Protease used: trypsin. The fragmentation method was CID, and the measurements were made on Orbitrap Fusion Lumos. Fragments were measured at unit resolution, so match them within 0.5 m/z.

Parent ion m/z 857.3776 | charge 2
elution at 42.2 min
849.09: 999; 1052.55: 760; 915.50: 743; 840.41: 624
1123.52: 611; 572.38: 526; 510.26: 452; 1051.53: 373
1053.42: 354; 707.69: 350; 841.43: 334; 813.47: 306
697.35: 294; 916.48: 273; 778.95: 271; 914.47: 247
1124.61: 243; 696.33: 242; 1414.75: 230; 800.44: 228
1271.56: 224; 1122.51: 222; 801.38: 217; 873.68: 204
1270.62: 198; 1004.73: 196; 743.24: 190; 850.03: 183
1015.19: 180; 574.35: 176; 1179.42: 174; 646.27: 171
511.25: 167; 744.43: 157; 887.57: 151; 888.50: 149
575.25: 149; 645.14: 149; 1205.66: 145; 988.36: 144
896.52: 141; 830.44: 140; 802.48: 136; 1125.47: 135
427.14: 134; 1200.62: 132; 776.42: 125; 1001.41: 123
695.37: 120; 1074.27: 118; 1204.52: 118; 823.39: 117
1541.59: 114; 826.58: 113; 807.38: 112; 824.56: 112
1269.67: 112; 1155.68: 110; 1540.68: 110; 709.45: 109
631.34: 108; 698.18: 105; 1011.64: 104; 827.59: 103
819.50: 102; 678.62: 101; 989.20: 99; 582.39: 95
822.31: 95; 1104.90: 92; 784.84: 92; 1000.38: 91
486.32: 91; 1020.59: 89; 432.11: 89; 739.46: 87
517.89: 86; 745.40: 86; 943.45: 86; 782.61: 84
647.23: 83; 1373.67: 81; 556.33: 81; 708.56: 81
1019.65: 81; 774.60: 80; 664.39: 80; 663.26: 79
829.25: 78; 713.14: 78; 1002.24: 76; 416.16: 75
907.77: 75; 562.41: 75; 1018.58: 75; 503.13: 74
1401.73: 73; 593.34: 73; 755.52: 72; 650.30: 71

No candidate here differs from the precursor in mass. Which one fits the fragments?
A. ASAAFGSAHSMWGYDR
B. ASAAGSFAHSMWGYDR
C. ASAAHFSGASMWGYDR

Choice B (ASAAGSFAHSMWGYDR).

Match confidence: 99%
Ion assignments: 510.26: y(4)+, 696.33: y(5)+, 914.47: y(7)+, 1051.53: y(8)+, 1122.51: y(9)+, 1269.67: y(10)+, 707.69: y(12)++, 663.26: b(8)+, 800.44: b(9)+, 887.57: b(10)+, 1018.58: b(11)+, 1204.52: b(12)+, 427.14: b(6)-H2O+, 574.35: b(7)-H2O+, 1000.38: b(11)-H2O+, 511.25: y(4)+ M+1